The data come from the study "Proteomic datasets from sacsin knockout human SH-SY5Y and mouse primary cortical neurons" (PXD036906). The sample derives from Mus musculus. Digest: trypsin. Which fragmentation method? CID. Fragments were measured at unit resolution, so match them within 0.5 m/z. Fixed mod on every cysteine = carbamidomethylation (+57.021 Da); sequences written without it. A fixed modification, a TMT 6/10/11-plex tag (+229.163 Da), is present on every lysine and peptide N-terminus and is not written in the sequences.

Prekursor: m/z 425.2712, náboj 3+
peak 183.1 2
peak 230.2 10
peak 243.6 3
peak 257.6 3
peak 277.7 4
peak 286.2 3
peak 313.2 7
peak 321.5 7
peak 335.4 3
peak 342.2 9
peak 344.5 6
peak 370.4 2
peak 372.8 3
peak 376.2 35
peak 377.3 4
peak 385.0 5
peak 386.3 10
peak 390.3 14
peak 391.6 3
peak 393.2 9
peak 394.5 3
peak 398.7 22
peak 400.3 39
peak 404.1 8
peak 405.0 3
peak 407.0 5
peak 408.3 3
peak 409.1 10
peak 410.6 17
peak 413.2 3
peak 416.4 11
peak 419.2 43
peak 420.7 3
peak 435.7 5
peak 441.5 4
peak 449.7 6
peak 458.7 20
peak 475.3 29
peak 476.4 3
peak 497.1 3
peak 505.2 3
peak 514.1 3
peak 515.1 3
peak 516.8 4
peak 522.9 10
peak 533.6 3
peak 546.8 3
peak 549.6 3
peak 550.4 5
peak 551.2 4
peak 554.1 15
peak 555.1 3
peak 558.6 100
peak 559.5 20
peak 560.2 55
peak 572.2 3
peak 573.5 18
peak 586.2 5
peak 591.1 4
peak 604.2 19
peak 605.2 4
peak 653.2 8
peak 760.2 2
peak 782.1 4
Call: RQGVEVK (confidence 99%)
Formula: C50[13C]8H102N14[15N]2O15 | Calculated monoisotopic mass: 1272.7920 Da | Precursor error: -0.2 ppm | Matched intensity: 27% | Backbone bonds with an ion: 4 of 6 | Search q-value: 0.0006 | From protein: General transcription factor 3C polypeptide 1 (Gtf3c1, Q8K284) | Taxon: Mus musculus | Measured neutral mass: 1272.792 Da
Identified fragments: 376.2 y1 | 377.3 y1 isotope | 386.3 b1 | 400.3 b5++ | 419.2 prec-H2O+++ | 475.3 y2 | 476.4 y2 isotope | 604.2 y3 | 605.2 y3 isotope